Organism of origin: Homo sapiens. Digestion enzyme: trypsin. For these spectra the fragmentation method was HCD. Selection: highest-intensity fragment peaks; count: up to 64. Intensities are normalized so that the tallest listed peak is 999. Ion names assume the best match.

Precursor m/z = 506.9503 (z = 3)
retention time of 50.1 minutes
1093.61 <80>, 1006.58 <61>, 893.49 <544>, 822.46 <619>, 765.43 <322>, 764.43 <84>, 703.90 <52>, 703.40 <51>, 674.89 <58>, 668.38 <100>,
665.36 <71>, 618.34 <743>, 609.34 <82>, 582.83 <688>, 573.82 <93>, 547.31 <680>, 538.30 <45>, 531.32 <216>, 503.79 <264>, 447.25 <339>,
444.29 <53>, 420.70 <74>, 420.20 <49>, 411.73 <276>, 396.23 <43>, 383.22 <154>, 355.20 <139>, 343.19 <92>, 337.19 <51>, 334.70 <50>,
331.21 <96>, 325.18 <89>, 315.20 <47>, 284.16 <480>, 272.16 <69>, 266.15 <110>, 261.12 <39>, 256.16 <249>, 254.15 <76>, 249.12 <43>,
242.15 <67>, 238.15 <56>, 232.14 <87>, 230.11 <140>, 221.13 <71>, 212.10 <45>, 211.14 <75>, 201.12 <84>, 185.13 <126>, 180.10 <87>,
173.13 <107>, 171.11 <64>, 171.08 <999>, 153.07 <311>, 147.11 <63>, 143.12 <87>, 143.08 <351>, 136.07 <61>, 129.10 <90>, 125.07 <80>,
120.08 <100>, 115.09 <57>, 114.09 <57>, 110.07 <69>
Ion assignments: immonium H (110.07), a2 (143.08), int GL-28 (143.12), b2-18 (153.07), b2 (171.08), int GL (171.11), int SL-28 (173.13), int LA (185.13), int SL (201.12), int AAS-18 (212.10), int AAS (230.11), y2 (232.14), int GLA (242.15), int ASL-18 (254.15), a3 (256.16), b3-18 (266.15), int ASL (272.16), b3 (284.16), y3 (331.21), y6(2+) (334.70), b4-18 (337.19), int LAAS (343.19), b4 (355.20), y7(2+) (383.22), y8(2+) (411.73), y4 (444.29), y9(2+) (447.25), y10(2+) (503.79), y5 (531.32), y11-18(2+) (538.30), y11(2+) (547.31), y12-18(2+) (573.82), y12(2+) (582.83), y13-18(2+) (609.34), y13(2+) (618.34), y6 (668.38), y14(2+) (674.89), y15(2+) (703.40), y15(2+)+i (703.90), y7 (765.43), y8 (822.46), y9 (893.49), y10 (1006.58), y11 (1093.61)
Top hit: (ac)-AGLAASLAGPHSIVGR
Assignment confidence: 99%
Modifications: acetylation on the N-terminus | Molecular formula: C66H111N21O20 | Calculated mass: 1517.8314 Da | Precursor error: -1.5 ppm | Matched intensity: 88% | Bonds covered: 14 of 15 | Taxon: Homo sapiens | Neutral mass: 1517.829 Da | Stretches of unproven order: G15-R16